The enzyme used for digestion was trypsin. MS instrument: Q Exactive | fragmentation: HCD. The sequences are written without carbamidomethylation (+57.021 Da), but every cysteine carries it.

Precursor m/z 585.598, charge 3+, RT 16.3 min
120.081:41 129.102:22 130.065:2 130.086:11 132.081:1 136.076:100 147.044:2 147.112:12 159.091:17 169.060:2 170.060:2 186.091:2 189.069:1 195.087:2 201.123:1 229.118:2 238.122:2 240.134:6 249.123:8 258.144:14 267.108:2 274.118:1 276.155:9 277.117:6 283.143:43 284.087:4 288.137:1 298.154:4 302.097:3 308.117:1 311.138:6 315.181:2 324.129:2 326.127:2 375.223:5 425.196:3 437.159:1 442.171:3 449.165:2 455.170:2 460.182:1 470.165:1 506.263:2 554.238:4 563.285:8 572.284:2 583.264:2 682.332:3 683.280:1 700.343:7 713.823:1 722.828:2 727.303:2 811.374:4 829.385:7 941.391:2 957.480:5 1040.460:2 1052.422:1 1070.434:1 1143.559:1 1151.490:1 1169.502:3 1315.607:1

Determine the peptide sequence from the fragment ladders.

For precursor m/z 585.598 and charge 3+: neutral mass 1753.772 Da.

y series from the C-terminal end, starting value H2O + H+ (19.018):
y1 147.112: +128.094 = K
y2 276.155: +129.043 = E
y3 375.223: +99.068 = V
y4 506.263: +131.040 = M
y5 563.285: +57.022 = G
y6 700.343: +137.058 = H
y7 829.385: +129.042 = E
y8 957.480: +128.095 = K
y9 1143.559: +186.079 = W
y11 1315.607: +172.048 = maybe D + G; order not shown
Intact peptide (MH+) less the final y ion: 439.17 = a gap, left open

That gives [439.17][172.048]WKEHGMVEK; these steps do not settle the rest.

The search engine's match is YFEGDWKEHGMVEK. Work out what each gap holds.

- YFE: calculated 439.174, observed 439.17
- GD: calculated 172.048, observed 172.048
The whole peptide comes to 1753.777 Da, against 1753.772 measured.

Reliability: firm
Peak identities: Imm-F 120.081, y1-H2O 129.102, y1-NH3 130.086, Imm-Y 136.076, y1 147.112, Imm-W 159.091, int. GM 189.069, int. HG 195.087, int. VE-CO 201.123, int. VE 229.118, int. FE-CO 249.123, y2-H2O 258.144, int. EH 267.108, y2 276.155, int. FE 277.117, a2 283.143, int. EGD-H2O 284.087, int. GMV 288.137, int. EGD 302.097, b2 311.138, int. WK 315.181, int. EHG 324.129, int. HGM 326.127, y3 375.223, int. HGMV 425.196, int. FEGD 449.165, int. EHGM 455.170, y4 506.263, y5 563.285, y9++ 572.284, y6-H2O 682.332, y6 700.343, y12-H2O++ 713.823, y12++ 722.828, y7-H2O 811.374, y7 829.385, y8 957.480, y9 1143.559, y11 1315.607